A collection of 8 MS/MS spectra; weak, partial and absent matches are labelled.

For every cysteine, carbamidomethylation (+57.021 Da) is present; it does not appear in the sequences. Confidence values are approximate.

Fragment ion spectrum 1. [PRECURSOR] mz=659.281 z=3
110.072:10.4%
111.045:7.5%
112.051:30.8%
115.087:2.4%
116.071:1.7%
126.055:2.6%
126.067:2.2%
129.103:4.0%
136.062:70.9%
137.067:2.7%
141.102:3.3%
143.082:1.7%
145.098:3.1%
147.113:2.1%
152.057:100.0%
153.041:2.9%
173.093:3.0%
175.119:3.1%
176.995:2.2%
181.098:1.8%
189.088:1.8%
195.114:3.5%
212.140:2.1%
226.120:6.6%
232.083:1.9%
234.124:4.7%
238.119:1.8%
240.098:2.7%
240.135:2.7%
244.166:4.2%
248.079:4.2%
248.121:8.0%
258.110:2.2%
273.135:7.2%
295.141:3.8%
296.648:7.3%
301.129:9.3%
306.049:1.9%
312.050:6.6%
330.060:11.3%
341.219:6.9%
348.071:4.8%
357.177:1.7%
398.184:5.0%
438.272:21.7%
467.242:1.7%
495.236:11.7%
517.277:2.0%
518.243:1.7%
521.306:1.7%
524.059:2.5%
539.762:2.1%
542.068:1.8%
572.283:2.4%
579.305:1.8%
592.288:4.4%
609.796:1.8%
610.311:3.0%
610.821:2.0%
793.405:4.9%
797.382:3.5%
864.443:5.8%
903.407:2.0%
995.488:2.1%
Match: HYPPPPQSAGS(ph)SAT(ph)PPPK, 35% / HYPPPPQS(ph)AGSSAT(ph)PPPK, 25% / HYPPPPQSAGSS(ph)AT(ph)PPPK, 25%
Fragment annotation for the leading candidate: 110.07 (imm(H)), 129.10 (y1-18), 147.11 (y1), 244.17 (y2), 248.12 (b4(2+)), 273.14 (a2), 296.65 (b5(2+)), 301.13 (b2), 341.22 (y3), 398.18 (b3), 438.27 (y4), 467.24 (a4), 495.24 (b4), 517.28 (int PPPPQ), 521.31 (y5-98), 592.29 (b5), 903.41 (y9-98)

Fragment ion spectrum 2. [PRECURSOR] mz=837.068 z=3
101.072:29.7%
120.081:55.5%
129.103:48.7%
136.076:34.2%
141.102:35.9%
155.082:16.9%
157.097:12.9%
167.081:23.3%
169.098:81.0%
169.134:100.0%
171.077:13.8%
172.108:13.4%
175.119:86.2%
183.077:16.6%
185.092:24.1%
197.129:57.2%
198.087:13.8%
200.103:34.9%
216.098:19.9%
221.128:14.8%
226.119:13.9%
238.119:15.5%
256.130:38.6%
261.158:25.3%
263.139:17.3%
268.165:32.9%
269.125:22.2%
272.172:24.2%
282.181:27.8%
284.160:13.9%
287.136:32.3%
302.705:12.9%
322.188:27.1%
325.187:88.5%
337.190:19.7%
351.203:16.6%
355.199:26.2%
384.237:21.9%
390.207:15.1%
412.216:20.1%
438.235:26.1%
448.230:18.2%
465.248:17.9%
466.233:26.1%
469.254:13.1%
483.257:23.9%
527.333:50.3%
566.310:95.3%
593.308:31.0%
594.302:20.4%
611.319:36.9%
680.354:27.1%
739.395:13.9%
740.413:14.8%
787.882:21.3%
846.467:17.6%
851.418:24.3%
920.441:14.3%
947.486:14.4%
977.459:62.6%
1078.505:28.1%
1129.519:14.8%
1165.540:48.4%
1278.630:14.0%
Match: QASPVQPVASPALSTGS(ph)GNNPFFR, 99%
Fragment annotation: 101.07 (a1), 120.08 (imm(F)), 141.10 (int PA-28), 157.10 (int SP-28), 167.08 (int SP-18), 169.10 (int PA), 169.13 (int PV-28), 172.11 (a2), 175.12 (y1), 183.08 (b2-17), 185.09 (int SP), 197.13 (int PV), 200.10 (b2), 226.12 (int QP), 238.12 (int ASP-18), 256.13 (int ASP), 268.17 (int PVA), 269.13 (b3-18), 282.18 (int PAL), 284.16 (int SPV), 287.14 (b3), 322.19 (y2), 325.19 (int PVQ), 355.20 (int ASPV), 465.25 (b5-18), 466.23 (b5-17), 469.25 (y3), 483.26 (b5), 566.31 (y4), 593.31 (b6-18), 611.32 (b6), 680.35 (y5), 851.42 (y7), 920.44 (y8-98), 977.46 (y9-98), 1078.51 (y10-98), 1165.54 (y11-98), 1278.63 (y12-98)

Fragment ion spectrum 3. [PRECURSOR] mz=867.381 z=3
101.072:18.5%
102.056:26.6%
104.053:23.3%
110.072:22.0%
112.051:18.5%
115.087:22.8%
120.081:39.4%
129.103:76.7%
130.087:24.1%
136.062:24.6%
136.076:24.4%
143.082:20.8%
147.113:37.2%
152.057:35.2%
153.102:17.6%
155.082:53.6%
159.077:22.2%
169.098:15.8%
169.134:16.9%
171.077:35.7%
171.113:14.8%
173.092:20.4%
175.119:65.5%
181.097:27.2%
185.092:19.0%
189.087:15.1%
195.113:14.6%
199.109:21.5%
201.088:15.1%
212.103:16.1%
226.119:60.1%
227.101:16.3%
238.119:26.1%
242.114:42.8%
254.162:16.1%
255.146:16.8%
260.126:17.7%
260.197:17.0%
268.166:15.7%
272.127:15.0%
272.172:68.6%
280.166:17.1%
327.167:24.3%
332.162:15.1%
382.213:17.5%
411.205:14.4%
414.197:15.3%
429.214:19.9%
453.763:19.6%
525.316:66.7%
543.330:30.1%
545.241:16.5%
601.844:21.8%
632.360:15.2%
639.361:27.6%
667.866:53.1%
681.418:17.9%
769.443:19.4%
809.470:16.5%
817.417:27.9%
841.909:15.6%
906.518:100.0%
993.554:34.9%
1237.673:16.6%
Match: TSAATMSS(ph)NPGT(ph)PPFSPGLNPGVPR, 30% / TSAAT(ph)MSSNPGT(ph)PPFSPGLNPGVPR, 20% / TSAATMS(ph)SNPGT(ph)PPFSPGLNPGVPR, 15% / TSAAT(ph)MSS(ph)NPGTPPFSPGLNPGVPR, 10%
Fragment annotation for the leading candidate: 104.05 (imm(M)), 120.08 (imm(F)), 171.08 (b2-18), 175.12 (y1), 189.09 (b2), 242.11 (b3-18), 254.16 (y2-18), 255.15 (y2-17), 260.13 (b3), 268.17 (int PGL), 272.17 (y2), 332.16 (int PFS), 382.21 (int PGLN), 414.20 (b5-18), 429.21 (int PPFS), 453.76 (y9(2+)), 525.32 (y5), 545.24 (b6-18), 639.36 (y6), 667.87 (y13(2+)), 809.47 (y8), 906.52 (y9), 993.55 (y10), 1237.67 (y12)

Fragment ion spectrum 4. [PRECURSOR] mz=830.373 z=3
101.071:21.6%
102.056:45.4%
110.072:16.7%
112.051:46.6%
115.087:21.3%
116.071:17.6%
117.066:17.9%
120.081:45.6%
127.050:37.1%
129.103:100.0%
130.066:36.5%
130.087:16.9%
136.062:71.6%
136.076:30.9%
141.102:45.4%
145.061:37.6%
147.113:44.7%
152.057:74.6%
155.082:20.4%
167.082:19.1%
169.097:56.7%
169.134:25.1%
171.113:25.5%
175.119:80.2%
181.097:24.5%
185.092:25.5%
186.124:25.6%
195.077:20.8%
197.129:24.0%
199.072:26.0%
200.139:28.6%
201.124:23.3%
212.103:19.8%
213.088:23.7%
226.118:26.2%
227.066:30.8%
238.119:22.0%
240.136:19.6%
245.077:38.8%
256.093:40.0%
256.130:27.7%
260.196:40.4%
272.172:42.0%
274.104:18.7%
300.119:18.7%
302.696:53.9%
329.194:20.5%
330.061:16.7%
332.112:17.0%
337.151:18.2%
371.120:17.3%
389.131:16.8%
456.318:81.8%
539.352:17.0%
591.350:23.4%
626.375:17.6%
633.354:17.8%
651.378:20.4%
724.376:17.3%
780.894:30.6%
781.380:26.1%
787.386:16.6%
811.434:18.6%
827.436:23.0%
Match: GSEDPASLAKTPTTEEAS(ph)T(ph)PVLK, 20% / GSEDPASLAKT(ph)PTTEEAST(ph)PVLK, 20% / GSEDPASLAKTPTT(ph)EEAST(ph)PVLK, 15% / GSEDPASLAKTPT(ph)TEEAST(ph)PVLK, 10%
Fragment annotation for the leading candidate: 102.06 (imm(E)), 117.07 (a2), 127.05 (b2-18), 129.10 (y1-18), 130.09 (y1-17), 145.06 (b2), 147.11 (y1), 256.09 (b3-18), 260.20 (y2), 274.10 (b3), 371.12 (b4-18), 389.13 (b4), 456.32 (y4), 539.35 (y5-98)

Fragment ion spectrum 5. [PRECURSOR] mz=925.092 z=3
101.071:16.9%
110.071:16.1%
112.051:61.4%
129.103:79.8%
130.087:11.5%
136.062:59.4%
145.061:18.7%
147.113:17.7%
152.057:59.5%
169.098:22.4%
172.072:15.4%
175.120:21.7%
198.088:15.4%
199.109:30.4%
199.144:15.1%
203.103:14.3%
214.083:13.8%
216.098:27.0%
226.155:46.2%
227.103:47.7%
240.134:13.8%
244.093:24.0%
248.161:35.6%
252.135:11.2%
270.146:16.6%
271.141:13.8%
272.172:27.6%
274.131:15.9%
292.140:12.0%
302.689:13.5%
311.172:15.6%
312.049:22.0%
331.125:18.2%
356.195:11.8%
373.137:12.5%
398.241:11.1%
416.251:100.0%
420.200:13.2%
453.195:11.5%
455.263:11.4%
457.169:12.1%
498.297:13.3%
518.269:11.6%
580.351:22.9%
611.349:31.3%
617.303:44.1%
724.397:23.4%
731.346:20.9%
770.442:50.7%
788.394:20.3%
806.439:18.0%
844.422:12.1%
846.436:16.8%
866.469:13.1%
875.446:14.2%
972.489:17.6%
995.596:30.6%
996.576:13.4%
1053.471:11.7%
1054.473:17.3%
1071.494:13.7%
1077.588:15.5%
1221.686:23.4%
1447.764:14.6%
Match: GSS(ph)QDAQSIQDEPEPEPKPASVPATK, 60% / GSSQDAQS(ph)IQDEPEPEPKPASVPATK, 15% / GS(ph)SQDAQSIQDEPEPEPKPASVPATK, 10%
Fragment annotation for the leading candidate: 101.07 (imm(Q)), 129.10 (y1-18), 130.09 (y1-17), 145.06 (b2), 147.11 (y1), 214.08 (b3-98), 248.16 (y2), 252.14 (int PAT-18), 270.15 (int PAT), 373.14 (int QDE), 398.24 (y4-18), 416.25 (y4), 457.17 (b5-98), 498.30 (y10(2+)), 611.35 (y12(2+)), 724.40 (y14(2+)), 770.44 (y8), 846.44 (y16(2+)), 995.60 (y10), 1221.69 (y12), 1447.76 (y14)

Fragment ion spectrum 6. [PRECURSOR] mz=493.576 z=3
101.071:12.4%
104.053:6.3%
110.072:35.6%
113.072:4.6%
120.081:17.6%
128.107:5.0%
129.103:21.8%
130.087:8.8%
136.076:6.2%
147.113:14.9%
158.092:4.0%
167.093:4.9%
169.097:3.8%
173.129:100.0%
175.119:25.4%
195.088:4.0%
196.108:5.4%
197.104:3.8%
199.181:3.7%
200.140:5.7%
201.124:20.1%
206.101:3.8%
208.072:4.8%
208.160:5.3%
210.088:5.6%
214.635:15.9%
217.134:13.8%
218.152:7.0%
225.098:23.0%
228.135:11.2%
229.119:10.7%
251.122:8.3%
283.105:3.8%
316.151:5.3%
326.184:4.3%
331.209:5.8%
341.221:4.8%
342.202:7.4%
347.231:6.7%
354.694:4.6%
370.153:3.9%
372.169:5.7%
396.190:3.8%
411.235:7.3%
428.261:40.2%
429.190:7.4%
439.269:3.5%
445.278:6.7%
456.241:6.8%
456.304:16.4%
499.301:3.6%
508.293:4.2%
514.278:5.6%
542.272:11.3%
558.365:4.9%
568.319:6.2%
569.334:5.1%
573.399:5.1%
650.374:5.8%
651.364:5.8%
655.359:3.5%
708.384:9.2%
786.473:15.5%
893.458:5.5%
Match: SHFGLLGTS(ph)APGVR, 70% / SHFGLLGT(ph)SAPGVR, 25%
Fragment annotation for the leading candidate: 110.07 (imm(H)), 120.08 (imm(F)), 158.09 (y1-17), 175.12 (y1), 197.10 (a2), 214.64 (y4(2+)), 225.10 (b2), 331.21 (y3), 341.22 (int GLLG), 372.17 (b3), 411.24 (y4-17), 428.26 (y4), 429.19 (b4), 499.30 (y5), 514.28 (a5), 542.27 (b5), 568.32 (y6-98), 655.36 (b6)

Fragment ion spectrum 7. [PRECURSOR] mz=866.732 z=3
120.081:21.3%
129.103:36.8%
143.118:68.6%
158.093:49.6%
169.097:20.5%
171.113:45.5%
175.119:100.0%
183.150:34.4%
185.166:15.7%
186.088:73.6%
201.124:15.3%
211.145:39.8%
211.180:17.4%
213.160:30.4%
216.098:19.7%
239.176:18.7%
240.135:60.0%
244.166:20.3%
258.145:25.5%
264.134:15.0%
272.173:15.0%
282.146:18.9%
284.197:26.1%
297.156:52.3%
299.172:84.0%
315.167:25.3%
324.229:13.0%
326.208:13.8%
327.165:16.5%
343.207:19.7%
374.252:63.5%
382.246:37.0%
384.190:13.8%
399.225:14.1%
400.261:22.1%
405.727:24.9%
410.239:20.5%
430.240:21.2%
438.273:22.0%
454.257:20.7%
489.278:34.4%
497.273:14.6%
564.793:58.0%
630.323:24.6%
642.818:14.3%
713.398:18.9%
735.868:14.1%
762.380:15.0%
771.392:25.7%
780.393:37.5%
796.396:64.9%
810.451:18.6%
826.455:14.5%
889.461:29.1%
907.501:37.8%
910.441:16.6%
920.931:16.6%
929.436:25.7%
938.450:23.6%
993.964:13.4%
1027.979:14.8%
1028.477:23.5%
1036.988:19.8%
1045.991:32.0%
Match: GLSGLSQSNDASVSS(ph)PAAERDDAKR, 70% / GLSGLSQSNDASVS(ph)SPAAERDDAKR, 20%
Fragment annotation for the leading candidate: 143.12 (a2), 158.09 (y1-17), 171.11 (b2), 175.12 (y1), 240.14 (b3-18), 258.15 (b3), 297.16 (b4-18), 315.17 (b4), 374.25 (y3), 410.24 (b5-18), 489.28 (y4), 497.27 (b6-18), 564.79 (y10(2+)), 642.82 (y12-98(2+)), 735.87 (y14-98(2+)), 771.39 (y15-98(2+)), 929.44 (y18-98(2+)), 1036.99 (y20-98(2+))

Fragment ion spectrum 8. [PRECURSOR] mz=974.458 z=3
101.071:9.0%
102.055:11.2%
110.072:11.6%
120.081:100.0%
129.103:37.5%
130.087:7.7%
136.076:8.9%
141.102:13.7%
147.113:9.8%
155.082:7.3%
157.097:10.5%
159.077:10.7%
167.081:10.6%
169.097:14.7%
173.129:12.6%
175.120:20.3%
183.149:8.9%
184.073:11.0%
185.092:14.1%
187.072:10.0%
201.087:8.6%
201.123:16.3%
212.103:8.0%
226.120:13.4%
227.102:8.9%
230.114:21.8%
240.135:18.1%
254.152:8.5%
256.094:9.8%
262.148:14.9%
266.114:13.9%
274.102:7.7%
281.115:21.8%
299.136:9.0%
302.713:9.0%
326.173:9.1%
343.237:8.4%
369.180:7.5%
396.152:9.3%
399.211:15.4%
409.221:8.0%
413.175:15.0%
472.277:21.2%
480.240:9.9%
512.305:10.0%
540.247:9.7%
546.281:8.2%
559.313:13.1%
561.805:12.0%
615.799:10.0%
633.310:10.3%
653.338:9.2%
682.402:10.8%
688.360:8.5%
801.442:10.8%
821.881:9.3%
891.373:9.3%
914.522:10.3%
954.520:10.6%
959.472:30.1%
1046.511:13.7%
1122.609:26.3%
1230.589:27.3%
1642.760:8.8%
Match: ERGNT(ph)LASIASVPSNNPSSPTQSHFSR, 55% / ERGNTLAS(ph)IASVPSNNPSSPTQSHFSR, 30%
Fragment annotation for the leading candidate: 101.07 (imm(Q)), 102.06 (a1), 110.07 (imm(H)), 120.08 (imm(F)), 175.12 (y1), 262.15 (y2), 299.14 (int PSN), 369.18 (int PSSP), 409.22 (y3), 480.24 (y8(2+)), 546.28 (y4), 615.80 (y11(2+)), 633.31 (y5), 653.34 (b6-98), 821.88 (y15(2+)), 891.37 (b8-18), 959.47 (y8), 1046.51 (y9), 1230.59 (y11), 1642.76 (y15)

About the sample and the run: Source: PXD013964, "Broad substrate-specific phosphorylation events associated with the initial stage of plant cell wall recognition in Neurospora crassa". Sample source (organism): Neurospora crassa. Protein digestion was performed with trypsin. The instrument was Q Exactive.